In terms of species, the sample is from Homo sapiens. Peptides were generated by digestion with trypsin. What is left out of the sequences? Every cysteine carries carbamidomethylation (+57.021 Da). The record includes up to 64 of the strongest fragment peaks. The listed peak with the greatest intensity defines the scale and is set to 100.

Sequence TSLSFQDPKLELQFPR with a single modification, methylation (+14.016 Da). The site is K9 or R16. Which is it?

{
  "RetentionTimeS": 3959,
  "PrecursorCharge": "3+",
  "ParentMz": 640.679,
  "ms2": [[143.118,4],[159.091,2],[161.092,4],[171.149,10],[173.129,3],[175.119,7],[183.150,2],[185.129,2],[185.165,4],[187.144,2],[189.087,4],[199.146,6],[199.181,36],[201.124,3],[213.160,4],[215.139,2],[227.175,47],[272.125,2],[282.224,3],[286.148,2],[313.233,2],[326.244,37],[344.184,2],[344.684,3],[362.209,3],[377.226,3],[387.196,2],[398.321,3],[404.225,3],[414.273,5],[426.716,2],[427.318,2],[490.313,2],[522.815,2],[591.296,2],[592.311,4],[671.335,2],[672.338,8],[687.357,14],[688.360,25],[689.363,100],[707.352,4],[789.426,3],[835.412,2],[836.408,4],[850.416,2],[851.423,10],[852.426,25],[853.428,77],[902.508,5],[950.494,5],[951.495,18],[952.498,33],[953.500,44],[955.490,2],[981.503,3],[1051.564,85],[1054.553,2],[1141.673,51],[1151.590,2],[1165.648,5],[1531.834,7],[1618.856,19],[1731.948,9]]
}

It is on K9, making the peptide TSLSFQDPK(+14.02)LELQFPR. Supporting ion data: y1 at 175.119, y6 at 789.426 and y7 at 902.508. Fit: K9, not R16.

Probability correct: 0.90
Labelled peaks:
ion	m/z
y1	175.119
y6	789.426
y7	902.508
y8^2	522.815
y9	1141.673
y12	1531.834
y13	1618.856
y14	1731.948
b2	189.087
a2	161.092